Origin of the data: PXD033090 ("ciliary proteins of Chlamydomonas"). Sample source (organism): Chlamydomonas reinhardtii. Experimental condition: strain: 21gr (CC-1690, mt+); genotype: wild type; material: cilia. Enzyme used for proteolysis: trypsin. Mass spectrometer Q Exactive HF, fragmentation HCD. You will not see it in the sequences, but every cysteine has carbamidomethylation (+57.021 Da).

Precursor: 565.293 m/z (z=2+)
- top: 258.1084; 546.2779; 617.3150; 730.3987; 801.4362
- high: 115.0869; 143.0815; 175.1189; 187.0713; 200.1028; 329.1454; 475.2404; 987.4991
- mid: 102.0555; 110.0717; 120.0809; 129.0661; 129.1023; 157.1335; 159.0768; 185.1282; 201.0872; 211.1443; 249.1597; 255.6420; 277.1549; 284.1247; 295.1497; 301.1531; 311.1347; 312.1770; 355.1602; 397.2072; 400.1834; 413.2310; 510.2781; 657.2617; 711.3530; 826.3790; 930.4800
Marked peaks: 175.1189: y1 +R; 312.1770: y2 +H; 475.2404: y3 +Y; 546.2779: y4 +A; 617.3150: y5 +A; 730.3987: y6 +L; 801.4362: y7 +A; 930.4800: y8 +E; 987.4991: y9 +G; 143.0815: b2 +AA; 200.1028: b3 +G; 329.1454: b4 +E; 400.1834: b5 +A; 295.1497: y2-NH3; 311.1347: b4-H2O; 115.0869: a2; 301.1531: a4; 129.0661: int AG; 157.1335: int AL-CO; 159.0768: int GE-CO; 185.1282: int AL; 187.0713: int GE; 201.0872: int EA; 258.1084: int AGE; 102.0555: immonium E; 110.0717: immonium H
Best hit: AAGEALAAYHR
Confidence in the match: 99%
PTMs: none; Molecular formula: C49H76N16O15; From protein: PF6 protein (CHLRE_10g434400v5, Q9ATK5); Observed mass: 1128.571 Da